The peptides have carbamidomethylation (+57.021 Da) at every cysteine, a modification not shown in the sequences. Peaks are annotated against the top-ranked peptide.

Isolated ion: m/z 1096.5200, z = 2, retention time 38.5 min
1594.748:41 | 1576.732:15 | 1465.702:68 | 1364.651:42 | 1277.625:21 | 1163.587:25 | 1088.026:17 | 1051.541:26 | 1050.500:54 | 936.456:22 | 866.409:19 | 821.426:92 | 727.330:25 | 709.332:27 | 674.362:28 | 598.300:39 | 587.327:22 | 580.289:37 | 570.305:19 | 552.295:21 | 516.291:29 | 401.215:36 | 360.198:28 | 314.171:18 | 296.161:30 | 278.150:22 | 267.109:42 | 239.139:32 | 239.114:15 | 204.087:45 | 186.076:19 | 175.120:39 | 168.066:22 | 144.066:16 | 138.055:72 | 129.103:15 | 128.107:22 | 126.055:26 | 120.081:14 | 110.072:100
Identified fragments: 175.12 [y_1 +R], 360.20 [y_3 +AN], 516.29 [y_5 +GV], 587.33 [y_6 +A], 674.36 [y_7 +S], 821.43 [y_8 +F], 936.46 [y_9 +D], 1050.50 [y_10 +N], 1163.59 [y_11 +I], 1277.63 [y_12 +N], 1364.65 [y_13 +S], 1465.70 [y_14 +T], 1594.75 [y_15 +E], 866.41 [y_16²⁺ +H], 314.17 [b_3 +[Acetyl]-LTG], 598.30 [b_5 +FH], 570.31 [y_6-NH3], 1576.73 [y_15-H2O], 239.14 [b_2-H2O], 296.16 [b_3-H2O], 580.29 [b_5-H2O], 709.33 [b_6-H2O], 128.11 [a_1], 1088.03 [prec-NH3²⁺], 239.11 [int HE-CO], 267.11 [int HE], 110.07 [H immonium], 120.08 [F immonium]
Top hit: [Acetyl]-LTGFHETSNINDFSAGVANR
Assignment confidence: 0.99
PTMs: acetylation on the N-terminus
Monoisotopic mass: 2191.0294 Da
Error: -1.8 ppm
Bonds covered: 15 of 19
From protein: Glutamine synthetase (GLUL, P15104)
Position in protein: 300-319

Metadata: Sample origin: Homo sapiens. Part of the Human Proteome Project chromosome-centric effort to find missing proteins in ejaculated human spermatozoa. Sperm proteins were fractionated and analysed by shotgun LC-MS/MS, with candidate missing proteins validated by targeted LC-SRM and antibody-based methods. Conditions of this sample: material: ejaculated spermatozoa. The protein sample was treated with trypsin for digestion. MS2 fragmentation method: HCD.